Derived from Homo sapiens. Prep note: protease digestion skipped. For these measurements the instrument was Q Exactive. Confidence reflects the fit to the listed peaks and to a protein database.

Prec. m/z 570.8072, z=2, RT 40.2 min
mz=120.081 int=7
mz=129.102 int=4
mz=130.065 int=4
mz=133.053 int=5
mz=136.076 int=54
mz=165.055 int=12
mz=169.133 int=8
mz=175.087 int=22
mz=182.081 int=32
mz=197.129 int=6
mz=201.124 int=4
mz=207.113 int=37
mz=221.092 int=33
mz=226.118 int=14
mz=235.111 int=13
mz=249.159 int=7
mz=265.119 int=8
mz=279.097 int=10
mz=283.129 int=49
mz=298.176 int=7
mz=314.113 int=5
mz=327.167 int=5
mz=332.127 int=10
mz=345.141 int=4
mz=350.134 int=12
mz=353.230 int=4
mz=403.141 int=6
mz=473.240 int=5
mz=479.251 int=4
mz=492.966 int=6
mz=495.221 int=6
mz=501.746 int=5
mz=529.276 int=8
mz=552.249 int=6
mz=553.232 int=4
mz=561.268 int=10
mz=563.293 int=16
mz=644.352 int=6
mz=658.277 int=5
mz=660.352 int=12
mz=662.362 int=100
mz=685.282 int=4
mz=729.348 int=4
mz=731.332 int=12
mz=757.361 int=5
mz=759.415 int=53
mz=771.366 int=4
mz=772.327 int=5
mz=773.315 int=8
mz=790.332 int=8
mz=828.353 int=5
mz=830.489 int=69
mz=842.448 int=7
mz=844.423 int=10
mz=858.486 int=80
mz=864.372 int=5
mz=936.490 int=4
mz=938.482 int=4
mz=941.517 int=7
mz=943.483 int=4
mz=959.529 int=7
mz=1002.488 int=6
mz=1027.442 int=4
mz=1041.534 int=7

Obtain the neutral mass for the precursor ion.
That works out to 1139.600 Da: (m/z − 1.00728) × 2.

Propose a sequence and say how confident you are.
VPRPPDPVTY (firm, 99%)

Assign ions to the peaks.
y1 (182.081), y2 (283.129), y4 (479.251), y9 (1041.534), b2 (197.129), b3 (353.230), b6 (662.362), b7 (759.415), b8 (858.486), b9 (959.529), y2-H2O (265.119), b6-H2O (644.352), b9-H2O (941.517), a2 (169.133), a8 (830.489), int(VT) (201.124), int(PVT) (298.176), int(PRPPD) (563.293), imm. Y (136.076)